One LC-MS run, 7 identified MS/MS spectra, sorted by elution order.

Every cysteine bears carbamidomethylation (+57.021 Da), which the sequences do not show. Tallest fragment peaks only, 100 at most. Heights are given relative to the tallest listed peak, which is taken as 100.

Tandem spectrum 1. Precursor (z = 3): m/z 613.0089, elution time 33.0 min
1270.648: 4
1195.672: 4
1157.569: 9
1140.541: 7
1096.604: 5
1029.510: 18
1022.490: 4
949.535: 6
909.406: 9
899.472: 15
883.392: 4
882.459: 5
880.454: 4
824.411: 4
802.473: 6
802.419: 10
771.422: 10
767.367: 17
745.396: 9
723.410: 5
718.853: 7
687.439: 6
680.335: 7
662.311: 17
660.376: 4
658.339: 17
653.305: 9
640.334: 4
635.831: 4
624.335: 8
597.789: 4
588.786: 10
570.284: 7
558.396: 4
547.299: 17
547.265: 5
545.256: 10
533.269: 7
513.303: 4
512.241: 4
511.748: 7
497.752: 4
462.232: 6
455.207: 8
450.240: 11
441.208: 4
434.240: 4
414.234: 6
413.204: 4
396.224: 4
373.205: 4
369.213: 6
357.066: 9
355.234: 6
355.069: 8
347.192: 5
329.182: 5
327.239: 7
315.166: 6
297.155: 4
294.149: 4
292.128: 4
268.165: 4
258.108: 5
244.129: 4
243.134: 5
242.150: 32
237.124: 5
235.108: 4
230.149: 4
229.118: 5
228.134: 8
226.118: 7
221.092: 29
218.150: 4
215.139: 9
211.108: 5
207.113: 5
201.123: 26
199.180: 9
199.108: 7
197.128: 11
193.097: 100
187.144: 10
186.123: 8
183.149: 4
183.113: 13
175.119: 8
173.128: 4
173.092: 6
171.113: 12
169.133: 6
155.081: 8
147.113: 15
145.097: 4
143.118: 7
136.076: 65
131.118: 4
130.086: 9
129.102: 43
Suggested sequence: EVADKVVFFDEGKILK
Confidence: high
Precursor mass error: +0.9 ppm; Bond coverage: 9 of 15; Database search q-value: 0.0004; Protein's organism: Roseburia intestinalis; Precursor neutral mass: 1836.005 Da
Peak assignments: {"129.102": "y1-18", "201.123": "a2", "147.113": "y1", "187.144": "y3(2+)", "130.086": "y1-17", "624.335": "b6-18", "687.439": "y6", "949.535": "y8", "802.473": "y7", "229.118": "b2", "723.410": "b7-18", "211.108": "b2-18", "1096.604": "y9", "558.396": "y5", "1195.672": "y10"}
Probably co-isolated: LEEERDHIATELIPGPTPQFR, 4+, precursor 612.82. Ions: y1 175.119, b2 243.134, y4 547.299, y6 745.396, y7 802.419, y8 899.472, b7 909.406, b8 1022.490

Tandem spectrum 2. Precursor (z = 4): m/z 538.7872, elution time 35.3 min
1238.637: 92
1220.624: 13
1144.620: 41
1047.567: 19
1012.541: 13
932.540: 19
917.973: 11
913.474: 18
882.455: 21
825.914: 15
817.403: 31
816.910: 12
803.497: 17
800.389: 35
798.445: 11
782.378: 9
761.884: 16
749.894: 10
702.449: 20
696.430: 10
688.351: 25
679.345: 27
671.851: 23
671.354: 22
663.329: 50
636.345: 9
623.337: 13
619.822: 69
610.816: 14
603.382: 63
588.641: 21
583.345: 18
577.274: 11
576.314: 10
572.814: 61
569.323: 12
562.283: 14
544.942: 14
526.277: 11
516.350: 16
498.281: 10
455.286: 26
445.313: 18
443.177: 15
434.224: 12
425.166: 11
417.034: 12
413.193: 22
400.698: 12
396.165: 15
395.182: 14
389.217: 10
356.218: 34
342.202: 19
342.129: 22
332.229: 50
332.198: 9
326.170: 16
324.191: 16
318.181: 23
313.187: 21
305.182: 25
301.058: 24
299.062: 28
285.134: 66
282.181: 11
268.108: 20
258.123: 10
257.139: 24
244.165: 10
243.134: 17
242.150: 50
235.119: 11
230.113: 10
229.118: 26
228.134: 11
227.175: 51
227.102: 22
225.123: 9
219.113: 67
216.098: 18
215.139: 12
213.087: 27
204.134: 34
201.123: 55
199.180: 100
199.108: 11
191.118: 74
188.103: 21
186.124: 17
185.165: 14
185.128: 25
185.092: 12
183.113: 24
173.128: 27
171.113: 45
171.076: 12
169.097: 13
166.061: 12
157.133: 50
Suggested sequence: GLFAIQFHPEVLHTQEGTK
Confidence: very high
Precursor mass error: +3.9 ppm; Bond coverage: 14 of 18; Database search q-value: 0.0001; Protein's organism: Roseburia intestinalis; Precursor neutral mass: 2151.120 Da
Peak assignments: {"1238.637": "y11", "619.822": "y11(2+)", "663.329": "y6", "171.113": "b2", "800.389": "y7", "817.403": "y14-17(2+)", "679.345": "y12-18(2+)", "688.351": "y12(2+)", "305.182": "y3", "318.181": "b3", "413.193": "int. QFH", "882.455": "y15(2+)", "588.641": "y15(3+)", "313.187": "int. AIQ", "342.202": "int. EVL", "913.474": "y8", "326.170": "int. PEV", "761.884": "y13(2+)", "324.191": "int. EVL-18", "825.914": "y14(2+)", "562.283": "y5", "610.816": "y11-18(2+)", "1220.624": "y11-18", "1012.541": "y9", "816.910": "y14-18(2+)", "434.224": "y4", "400.698": "y7(2+)", "526.277": "int. IQFH", "917.973": "y16(2+)", "389.217": "b4", "576.314": "int. PEVLH", "332.198": "int. LFA", "782.378": "y7-18"}

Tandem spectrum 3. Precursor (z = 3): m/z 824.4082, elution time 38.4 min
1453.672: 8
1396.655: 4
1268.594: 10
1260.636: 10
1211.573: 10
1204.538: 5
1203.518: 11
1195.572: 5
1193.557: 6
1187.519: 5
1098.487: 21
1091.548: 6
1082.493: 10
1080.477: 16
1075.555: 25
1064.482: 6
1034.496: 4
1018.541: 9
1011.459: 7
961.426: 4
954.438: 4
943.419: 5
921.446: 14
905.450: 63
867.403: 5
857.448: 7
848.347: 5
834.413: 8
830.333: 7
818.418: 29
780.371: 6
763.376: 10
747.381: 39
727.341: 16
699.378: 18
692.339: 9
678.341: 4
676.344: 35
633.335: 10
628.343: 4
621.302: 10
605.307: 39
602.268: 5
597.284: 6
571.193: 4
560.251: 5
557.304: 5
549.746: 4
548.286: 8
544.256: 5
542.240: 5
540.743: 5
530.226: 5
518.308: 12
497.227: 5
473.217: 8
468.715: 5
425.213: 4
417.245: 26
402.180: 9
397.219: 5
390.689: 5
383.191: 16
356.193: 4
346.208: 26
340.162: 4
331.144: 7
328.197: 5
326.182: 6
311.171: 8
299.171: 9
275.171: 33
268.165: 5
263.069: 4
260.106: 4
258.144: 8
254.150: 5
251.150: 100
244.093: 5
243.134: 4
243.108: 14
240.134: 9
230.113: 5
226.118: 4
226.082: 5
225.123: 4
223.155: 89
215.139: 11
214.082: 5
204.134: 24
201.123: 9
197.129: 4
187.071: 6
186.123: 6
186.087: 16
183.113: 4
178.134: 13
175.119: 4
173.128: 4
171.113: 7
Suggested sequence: HIPGIDM(ox)SSGSLGQGLSAAAGMAAAGK
Confidence: very high
Precursor mass error: +3.4 ppm; Bond coverage: 22 of 26; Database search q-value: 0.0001; Protein's organism: Roseburia intestinalis; Precursor neutral mass: 2470.203 Da
Peak assignments: {"251.150": "b2", "223.155": "a2", "905.450": "y11", "747.381": "y9", "605.307": "y7", "676.344": "y8", "275.171": "y3", "818.418": "y10", "417.245": "y5", "346.208": "y4", "1075.555": "y13", "204.134": "y2", "1098.487": "b11", "1080.477": "b11-18", "186.087": "int. GQ", "727.341": "b15(2+)", "383.191": "int. PGID", "243.108": "int. GQG", "518.308": "b5", "1211.573": "b12", "1260.636": "y15", "633.335": "b6", "1268.594": "b13", "1018.541": "y12", "201.123": "int. SL", "299.171": "int. LGQ", "1453.672": "b15", "548.286": "y6", "258.144": "y3-17", "331.144": "int. AAGM", "1011.459": "b10", "171.113": "int. GI", "597.284": "b12-18(2+)", "186.123": "y2-18", "780.371": "b7", "1193.557": "b12-18", "540.743": "b11-18(2+)", "867.403": "b8", "497.227": "b10-18(2+)", "268.165": "int. IPG", "530.226": "int. PGIDM(ox)", "390.689": "b7(2+)", "328.197": "y4-18", "230.113": "int. SAA", "468.715": "b9-18(2+)", "173.128": "int. SL-28", "1396.655": "b14", "954.438": "b9", "263.069": "int. DM(ox)", "260.106": "int. AGM", "1034.496": "b11-64", "549.746": "b11(2+)", "183.113": "int. SL-18", "356.193": "int. LGQG"}

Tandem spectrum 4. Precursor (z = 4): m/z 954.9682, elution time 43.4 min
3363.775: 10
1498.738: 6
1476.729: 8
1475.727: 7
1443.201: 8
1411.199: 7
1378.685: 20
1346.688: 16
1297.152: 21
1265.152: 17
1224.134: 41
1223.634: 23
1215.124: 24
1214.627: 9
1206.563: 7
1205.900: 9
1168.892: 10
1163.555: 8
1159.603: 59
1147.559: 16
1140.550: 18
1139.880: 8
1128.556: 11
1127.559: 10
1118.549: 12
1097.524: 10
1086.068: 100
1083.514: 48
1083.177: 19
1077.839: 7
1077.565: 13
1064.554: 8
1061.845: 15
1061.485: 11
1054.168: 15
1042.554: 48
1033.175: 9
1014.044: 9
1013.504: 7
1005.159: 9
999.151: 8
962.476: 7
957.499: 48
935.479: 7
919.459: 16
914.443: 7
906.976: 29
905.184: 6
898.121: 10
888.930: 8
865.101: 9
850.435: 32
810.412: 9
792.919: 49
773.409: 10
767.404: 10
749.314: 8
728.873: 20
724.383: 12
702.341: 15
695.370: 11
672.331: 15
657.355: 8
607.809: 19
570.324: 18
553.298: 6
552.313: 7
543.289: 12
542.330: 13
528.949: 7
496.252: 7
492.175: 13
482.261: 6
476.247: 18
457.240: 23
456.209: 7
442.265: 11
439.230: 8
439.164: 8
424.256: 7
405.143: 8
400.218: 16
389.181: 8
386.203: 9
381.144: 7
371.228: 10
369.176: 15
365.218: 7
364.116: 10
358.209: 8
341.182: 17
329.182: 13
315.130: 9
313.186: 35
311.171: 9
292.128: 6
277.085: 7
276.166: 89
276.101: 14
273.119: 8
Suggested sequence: LAQSGLSM(ox)EQYM(ox)QFSGLTLDKLEEQVRPEAETR
Confidence: very high
Precursor mass error: +2.4 ppm; Bond coverage: 23 of 32; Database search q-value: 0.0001; Protein's organism: Roseburia intestinalis; Precursor neutral mass: 3815.844 Da
Peak assignments: {"1086.068": "y19(2+)", "276.166": "y2", "1159.603": "y20(2+)", "792.919": "y13(2+)", "1042.554": "y18(2+)", "1083.514": "y27(3+) M+1", "1224.134": "y21(2+) M+1", "313.186": "b3", "850.435": "y14(2+)", "906.976": "y15(2+)", "1215.124": "y21-17(2+)", "457.240": "b5", "1223.634": "y21(2+)", "1297.152": "y22(2+)", "728.873": "y12(2+)", "1378.685": "y23(2+)", "1083.177": "y27(3+)", "607.809": "y10(2+)", "570.324": "b6", "476.247": "y4", "1265.152": "y22-64(2+)", "400.218": "b4", "1346.688": "y23-64(2+)", "919.459": "y23(3+)", "702.341": "y6", "672.331": "y11(2+)", "1054.168": "y26(3+)", "276.101": "int. M(ox)Q", "492.175": "int. SM(ox)EQ", "542.330": "a6", "1077.565": "y19-17(2+)", "724.383": "y19(3+)", "543.289": "y9(2+)", "695.370": "y18(3+)", "1061.485": "b10", "371.228": "int. KLE", "364.116": "int. SM(ox)E", "773.409": "y20(3+)", "1168.892": "y30(3+)", "1005.159": "y25(3+)", "865.101": "y22(3+)", "1014.044": "y17(2+)", "386.203": "int. QSGL", "405.143": "int. M(ox)EQ", "439.164": "int. QYM(ox)", "1139.880": "y29(3+)", "657.355": "b7", "439.230": "b5-18", "273.119": "int. QSG", "552.313": "b6-18", "277.085": "int. M(ox)E", "528.949": "y13(3+)", "553.298": "b6-17", "292.128": "int. QY"}

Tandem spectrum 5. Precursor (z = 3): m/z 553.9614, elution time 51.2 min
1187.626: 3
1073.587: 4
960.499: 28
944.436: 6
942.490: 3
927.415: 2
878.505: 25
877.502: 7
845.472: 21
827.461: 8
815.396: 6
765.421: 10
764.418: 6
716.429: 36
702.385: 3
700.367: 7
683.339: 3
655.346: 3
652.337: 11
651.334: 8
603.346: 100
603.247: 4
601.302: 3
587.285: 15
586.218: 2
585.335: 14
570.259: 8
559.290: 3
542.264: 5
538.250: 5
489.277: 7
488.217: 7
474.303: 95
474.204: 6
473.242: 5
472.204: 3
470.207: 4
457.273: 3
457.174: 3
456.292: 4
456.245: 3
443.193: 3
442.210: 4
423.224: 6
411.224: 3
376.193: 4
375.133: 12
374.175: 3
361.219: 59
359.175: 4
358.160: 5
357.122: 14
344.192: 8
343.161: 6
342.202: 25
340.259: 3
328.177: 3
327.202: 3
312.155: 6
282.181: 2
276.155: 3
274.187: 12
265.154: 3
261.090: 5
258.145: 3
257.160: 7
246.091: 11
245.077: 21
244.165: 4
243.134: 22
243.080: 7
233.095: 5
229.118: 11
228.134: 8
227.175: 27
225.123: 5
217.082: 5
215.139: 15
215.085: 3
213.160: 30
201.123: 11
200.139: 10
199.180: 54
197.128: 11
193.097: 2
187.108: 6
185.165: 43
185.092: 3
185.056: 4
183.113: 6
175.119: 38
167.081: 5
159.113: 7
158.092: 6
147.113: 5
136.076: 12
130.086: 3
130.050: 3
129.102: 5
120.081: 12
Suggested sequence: VLEMNIDELELSVR
Confidence: very high
Precursor mass error: +4.5 ppm; Bond coverage: 12 of 13; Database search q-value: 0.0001; Protein's organism: Roseburia intestinalis; Precursor neutral mass: 1658.862 Da
Peak assignments: {"603.346": "y5", "474.303": "y4", "361.219": "y3", "185.165": "a2", "175.119": "y1", "716.429": "y6", "213.160": "b2", "960.499": "y8", "342.202": "b3", "243.134": "int. LE", "245.077": "int. DE", "845.472": "y7", "215.139": "int. LE-28", "587.285": "b5", "585.335": "y5-18", "357.122": "int. EMN-18", "274.187": "y2", "375.133": "int. EMN", "201.123": "int. LS", "229.118": "int. ID", "246.091": "int. MN", "200.139": "int. NI-28", "228.134": "int. NI", "344.192": "y3-17", "827.461": "y7-18", "570.259": "b5-17", "257.160": "y2-17", "700.367": "b6", "159.113": "int. SV-28", "488.217": "int. LEMN", "243.080": "int. EM-18", "944.436": "b8", "474.204": "int. MNID", "158.092": "y1-17", "815.396": "b7", "187.108": "int. SV", "183.113": "int. LS-18", "343.161": "int. NID", "261.090": "int. EM", "473.242": "b4", "217.082": "int. DE-28", "358.160": "int. IDE", "225.123": "int. LE-18", "233.095": "int. EM-28", "359.175": "int. MNI", "1073.587": "y9", "456.292": "y4-18", "472.204": "int. NIDE", "942.490": "y8-18", "683.339": "b6-17", "374.175": "int. LEM", "559.290": "a5", "457.273": "y4-17", "1187.626": "y10", "927.415": "b8-17"}

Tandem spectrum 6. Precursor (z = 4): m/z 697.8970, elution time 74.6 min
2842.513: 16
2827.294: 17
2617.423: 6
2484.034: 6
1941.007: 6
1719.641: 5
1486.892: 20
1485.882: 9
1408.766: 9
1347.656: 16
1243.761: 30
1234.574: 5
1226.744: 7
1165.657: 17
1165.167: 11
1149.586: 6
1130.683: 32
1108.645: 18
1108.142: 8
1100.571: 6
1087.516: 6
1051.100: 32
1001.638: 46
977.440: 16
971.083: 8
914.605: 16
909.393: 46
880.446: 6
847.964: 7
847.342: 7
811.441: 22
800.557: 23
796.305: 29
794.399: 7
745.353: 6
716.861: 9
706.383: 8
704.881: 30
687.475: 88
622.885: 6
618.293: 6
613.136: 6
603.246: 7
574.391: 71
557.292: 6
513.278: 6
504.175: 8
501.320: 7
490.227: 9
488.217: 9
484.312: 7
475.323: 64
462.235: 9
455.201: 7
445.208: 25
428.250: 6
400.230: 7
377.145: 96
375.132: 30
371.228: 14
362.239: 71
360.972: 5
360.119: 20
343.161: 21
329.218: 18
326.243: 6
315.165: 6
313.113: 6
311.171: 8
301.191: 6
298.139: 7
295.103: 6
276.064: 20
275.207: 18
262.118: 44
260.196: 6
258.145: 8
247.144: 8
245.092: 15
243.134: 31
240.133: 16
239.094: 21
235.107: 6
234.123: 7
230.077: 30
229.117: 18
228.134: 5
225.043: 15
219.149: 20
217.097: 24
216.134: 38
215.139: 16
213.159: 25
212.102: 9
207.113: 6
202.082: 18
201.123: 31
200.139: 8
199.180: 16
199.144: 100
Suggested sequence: VVFNDICDVLKEILESNILVISKK
Confidence: very high
Precursor mass error: +4.8 ppm; Bond coverage: 15 of 23; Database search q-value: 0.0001; Protein's organism: Roseburia intestinalis; Precursor neutral mass: 2787.559 Da
Peak assignments: {"199.144": "b2", "377.145": "int. FND", "687.475": "y6", "362.239": "y3", "574.391": "y5", "475.323": "y4", "1001.638": "y9", "1051.100": "y18(2+)", "1130.683": "y10", "1243.761": "y11", "375.132": "int. CDV", "800.557": "y7", "343.161": "int. NDI", "329.218": "int. ISK", "275.207": "y2", "914.605": "y8", "371.228": "int. LKE", "488.217": "int. ICDV", "1485.882": "y13", "716.861": "b12(2+)", "490.227": "int. FNDI", "971.083": "y17(2+)", "504.175": "int. DICD", "1226.744": "y11-17", "484.312": "int. LKEI", "501.320": "y9(2+)", "428.250": "int. SNIL", "315.165": "int. SNI", "326.243": "int. ILV"}

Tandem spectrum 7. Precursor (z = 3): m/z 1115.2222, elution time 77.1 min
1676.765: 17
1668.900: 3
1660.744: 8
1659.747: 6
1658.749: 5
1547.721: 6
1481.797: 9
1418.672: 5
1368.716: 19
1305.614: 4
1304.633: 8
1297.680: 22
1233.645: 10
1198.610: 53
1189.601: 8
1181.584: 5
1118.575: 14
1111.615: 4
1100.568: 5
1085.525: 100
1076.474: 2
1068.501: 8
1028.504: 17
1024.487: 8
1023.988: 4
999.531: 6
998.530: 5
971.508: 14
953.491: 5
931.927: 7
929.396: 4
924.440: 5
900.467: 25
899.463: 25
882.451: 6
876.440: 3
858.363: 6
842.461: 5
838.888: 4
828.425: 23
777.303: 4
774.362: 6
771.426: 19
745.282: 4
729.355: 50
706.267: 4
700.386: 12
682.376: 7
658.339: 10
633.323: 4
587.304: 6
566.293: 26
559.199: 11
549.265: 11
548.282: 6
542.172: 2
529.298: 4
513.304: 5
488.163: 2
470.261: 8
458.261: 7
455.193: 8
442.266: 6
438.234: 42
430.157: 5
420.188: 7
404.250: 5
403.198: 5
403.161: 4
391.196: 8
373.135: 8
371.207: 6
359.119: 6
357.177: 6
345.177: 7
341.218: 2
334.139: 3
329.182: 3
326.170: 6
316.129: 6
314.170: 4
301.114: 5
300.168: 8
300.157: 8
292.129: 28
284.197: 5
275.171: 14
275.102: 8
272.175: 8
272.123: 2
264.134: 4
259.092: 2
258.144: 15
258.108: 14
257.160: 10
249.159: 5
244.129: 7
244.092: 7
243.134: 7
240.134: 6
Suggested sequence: EITDKLAEAFADNEEWLAVLGEAVYQYQK
Confidence: very high
Precursor mass error: +4.5 ppm; Bond coverage: 24 of 28; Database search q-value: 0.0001; Protein's organism: Roseburia intestinalis; Precursor neutral mass: 3342.645 Da
Peak assignments: {"1085.525": "y9", "1198.610": "y10", "729.355": "y5", "438.234": "y3", "292.129": "int. YQ", "566.293": "y4", "900.467": "b8", "899.463": "y7", "828.425": "y6", "1297.680": "y11", "1368.716": "y12", "771.426": "b7", "1676.765": "b15", "1028.504": "y8", "258.144": "y2-17", "1118.575": "b10", "275.171": "y2", "258.108": "int. GEA", "971.508": "b9", "700.386": "b6", "549.265": "y4-17", "257.160": "y2-18", "1481.797": "y13", "391.196": "int. VYQ", "1024.487": "b18(2+) M+1", "272.175": "int. WL-28", "300.168": "int. WL", "1189.601": "b11", "455.193": "int. YQY", "300.157": "int. LGE", "1068.501": "y9-17", "1304.633": "b12", "373.135": "int. NEE", "1660.744": "b15-17 M+1", "244.092": "int. NE", "682.376": "b6-18", "243.134": "b2", "244.129": "int. DK", "345.177": "int. TDK", "931.927": "b16(2+)", "458.261": "int. ITDK", "420.188": "int. QYQ", "359.119": "int. DNE", "1659.747": "b15-17", "371.207": "int. WLA", "548.282": "y4-18", "774.362": "b14(2+)", "326.170": "b3-18", "357.177": "int. GEAV", "442.266": "int. KLAE", "316.129": "int. EW", "587.304": "b5", "882.451": "b8-18", "1547.721": "b14", "284.197": "int. LAV", "1658.749": "b15-18", "953.491": "b9-18", "301.114": "int. ADN", "1181.584": "y10-17", "430.157": "int. ADNE", "1100.568": "b10-18", "1418.672": "b13", "1023.988": "b18(2+)", "314.170": "int. LAE", "838.888": "b15(2+)", "264.134": "int. YQ-28", "334.139": "int. FAD", "488.163": "int. DNEE", "341.218": "int. AVLG", "272.123": "int. AEA", "259.092": "int. EE"}

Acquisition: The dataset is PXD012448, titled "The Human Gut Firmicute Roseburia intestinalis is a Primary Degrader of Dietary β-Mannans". The sample is from Roseburia intestinalis L1-82. The study asks how the gut Firmicute Roseburia intestinalis degrades dietary β-mannans. Cultures grown on YCFA with glucose or acetylated galactoglucomannan (AcGGM) as sole carbon source were compared by label-free proteomics of gel-fractionated proteins. Mid-exponential cultures; bead-beating lysis, TCA precipitation, SDS-PAGE cut into five slices, in-gel tryptic digestion, C18 ZipTip desalting; nanoLC-MS/MS on Q Exactive; MaxQuant label-free quantification. Recorded for this sample: strain: L1-82; genome: PRJNA30005; medium: YCFA with 0.5% glucose; time: mid-exponential phase. Protease used: trypsin. The peptide ions were fragmented by HCD; the mass spectrometer was Q Exactive.